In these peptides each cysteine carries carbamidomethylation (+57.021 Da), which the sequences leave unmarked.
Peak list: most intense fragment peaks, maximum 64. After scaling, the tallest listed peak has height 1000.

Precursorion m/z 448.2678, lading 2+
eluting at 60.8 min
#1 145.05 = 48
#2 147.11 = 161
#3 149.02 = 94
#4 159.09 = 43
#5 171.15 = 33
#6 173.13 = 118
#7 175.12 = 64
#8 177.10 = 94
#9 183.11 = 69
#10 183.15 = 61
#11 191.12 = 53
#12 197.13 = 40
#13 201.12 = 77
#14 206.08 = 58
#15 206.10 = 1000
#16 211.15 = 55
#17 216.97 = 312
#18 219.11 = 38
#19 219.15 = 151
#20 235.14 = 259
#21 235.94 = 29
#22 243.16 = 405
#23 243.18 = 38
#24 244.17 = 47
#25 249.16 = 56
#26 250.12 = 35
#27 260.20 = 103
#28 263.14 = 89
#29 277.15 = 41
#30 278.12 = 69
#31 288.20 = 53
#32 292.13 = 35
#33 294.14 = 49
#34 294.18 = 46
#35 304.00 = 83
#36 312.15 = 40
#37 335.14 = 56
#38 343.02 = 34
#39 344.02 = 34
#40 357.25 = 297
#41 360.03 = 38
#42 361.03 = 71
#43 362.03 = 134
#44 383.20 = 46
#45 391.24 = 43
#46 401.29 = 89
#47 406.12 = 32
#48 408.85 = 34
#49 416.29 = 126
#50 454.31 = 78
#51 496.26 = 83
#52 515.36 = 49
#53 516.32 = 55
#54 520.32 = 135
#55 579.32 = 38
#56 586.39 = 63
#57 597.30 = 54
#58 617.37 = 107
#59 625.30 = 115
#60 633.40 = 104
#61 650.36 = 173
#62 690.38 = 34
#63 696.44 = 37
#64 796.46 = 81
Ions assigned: y1 at 147.11, y2 at 260.20, y3 at 357.25, y4 at 520.32, y5 at 633.40, y6 at 796.46, b2 at 263.14, a2 at 235.14
Peptide: VYIYPLK (confidence 99%)
PTMs: none | Chemical formula: C46H70N8O10 | Calculated mass: 894.5215 Da | Mass error: -0.5 ppm | Bonds covered: 6 of 6 | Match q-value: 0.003 | Protein: Exostosin-2 (EXT2, O77783) | Location: 106-112 | Precursor neutral mass: 894.521 Da | Order not shown by the fragments: none

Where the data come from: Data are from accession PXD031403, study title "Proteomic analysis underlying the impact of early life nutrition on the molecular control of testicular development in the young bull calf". Source species: Bos taurus. Experimental condition: material: testes parenchyma. The proteins were cleaved with trypsin. The peptide ions were fragmented by HCD; the mass spectrometer was Q Exactive.